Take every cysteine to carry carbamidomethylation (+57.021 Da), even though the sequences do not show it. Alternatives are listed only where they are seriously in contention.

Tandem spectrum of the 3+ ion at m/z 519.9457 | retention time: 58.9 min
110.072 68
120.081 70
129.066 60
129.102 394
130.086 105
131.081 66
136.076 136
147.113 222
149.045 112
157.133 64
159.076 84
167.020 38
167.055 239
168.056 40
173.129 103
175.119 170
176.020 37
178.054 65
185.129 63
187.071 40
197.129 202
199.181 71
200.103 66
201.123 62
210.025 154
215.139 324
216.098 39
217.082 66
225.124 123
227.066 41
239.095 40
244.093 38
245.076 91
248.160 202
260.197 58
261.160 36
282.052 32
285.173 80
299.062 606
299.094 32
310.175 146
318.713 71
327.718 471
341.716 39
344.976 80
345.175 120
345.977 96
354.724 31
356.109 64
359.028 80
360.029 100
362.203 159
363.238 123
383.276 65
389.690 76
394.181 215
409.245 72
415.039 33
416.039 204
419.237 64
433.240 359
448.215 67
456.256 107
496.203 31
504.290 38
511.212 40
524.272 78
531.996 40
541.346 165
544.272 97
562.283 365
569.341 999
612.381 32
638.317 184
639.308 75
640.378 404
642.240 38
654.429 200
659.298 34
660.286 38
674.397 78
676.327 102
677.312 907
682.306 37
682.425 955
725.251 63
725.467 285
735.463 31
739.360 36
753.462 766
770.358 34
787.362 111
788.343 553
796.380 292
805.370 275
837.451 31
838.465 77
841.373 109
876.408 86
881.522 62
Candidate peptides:
#1 LIRGELAQDEANTK | very high, 99%
PTMs: none
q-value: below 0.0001
Protein match: ATP synthase subunit gamma, mitochondrial (ATPsyngamma, O01666)
Species: Drosophila melanogaster
Fragment ions: 147.113: y1; 248.160: y2; 362.203: y3; 433.240: y4; 562.283: y5; 677.312: y6; 805.370: y7; 876.408: y8; 383.276: b3; 569.341: b5; 285.173: b5(2+); 682.425: b6; 341.716: b6(2+); 753.462: b7; 881.522: b8; 129.102: y1-18; 130.086: y1-17; 345.175: y3-17; 544.272: y5-18; 659.298: y6-18; 660.286: y6-17; 787.362: y7-18; 788.343: y7-17; 394.181: y7-18(2+); 199.181: a2; 541.346: a5; 654.429: a6; 725.467: a7; 157.133: int. LA-28; 159.076: int. GE-28; 185.129: int. LA; 187.071: int. GE; 200.103: int. AQ; 216.098: int. NT; 217.082: int. DE-28; 227.066: int. DE-18; 244.093: int. QD; 245.076: int. DE; 456.256: int. IRGE
Apparently also in the isolation window: ELGTNDVYK/2 at m/z 519.76, with 310.175: y2; 409.245: y3; 524.272: y4; 638.317: y5; 739.360: y6; 796.380: y7

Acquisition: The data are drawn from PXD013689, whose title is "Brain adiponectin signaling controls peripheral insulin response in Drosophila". The material is from Drosophila melanogaster. Experimental condition: material: whole larvae lysate; extract: anti-Myc immunoprecipitation. Proteolysis was carried out with trypsin. MS instrument: Q Exactive.